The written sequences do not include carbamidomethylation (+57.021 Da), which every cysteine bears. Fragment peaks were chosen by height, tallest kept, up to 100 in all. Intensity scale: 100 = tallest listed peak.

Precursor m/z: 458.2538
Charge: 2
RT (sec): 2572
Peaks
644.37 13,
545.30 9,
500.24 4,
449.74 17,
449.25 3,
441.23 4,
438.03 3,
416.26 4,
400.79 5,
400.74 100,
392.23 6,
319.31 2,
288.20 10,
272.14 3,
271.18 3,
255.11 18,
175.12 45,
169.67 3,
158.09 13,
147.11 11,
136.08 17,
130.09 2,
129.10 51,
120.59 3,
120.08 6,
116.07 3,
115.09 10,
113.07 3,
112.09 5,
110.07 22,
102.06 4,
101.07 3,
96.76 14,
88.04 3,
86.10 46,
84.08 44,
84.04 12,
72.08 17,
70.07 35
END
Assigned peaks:
175.12: y1
288.20: y2
416.26: y3
545.30: y4
644.37: y5
400.74: y6(2+)
272.14: b2
500.24: b4
158.09: y1-NH3
271.18: y2-NH3
392.23: y6-NH3(2+)
255.11: b2-NH3
88.04: a1
449.25: parent-H2O(2+)
449.74: parent-NH3(2+)
72.08: imm. V
84.04: imm. E-H2O
86.10: imm. L/I
101.07: imm. Q
102.06: imm. E
112.09: imm. R-NH3
Rank 1: DRVEQLR
How sure: 99%
Modified residues: none
Monoisotopic mass: 914.4934 Da
Intensity explained: 59%
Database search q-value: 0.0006
From protein: Xaa-Pro dipeptidase (TRIADDRAFT_23568, B3RVN9)
Protein positions: 430-436

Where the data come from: The sample was prepared from Trichoplax sp. H2. Metaproteomics of whole Trichoplax H2 animals hosting two intracellular bacterial symbionts. Pooled samples of 10 or 30 individuals were analysed to characterise symbiont physiology. No experimental contrast between conditions is designed. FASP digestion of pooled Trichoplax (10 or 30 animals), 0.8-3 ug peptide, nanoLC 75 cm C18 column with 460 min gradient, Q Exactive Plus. The sample: material: whole animals. Protease: trypsin. The experiment used HCD for fragmentation.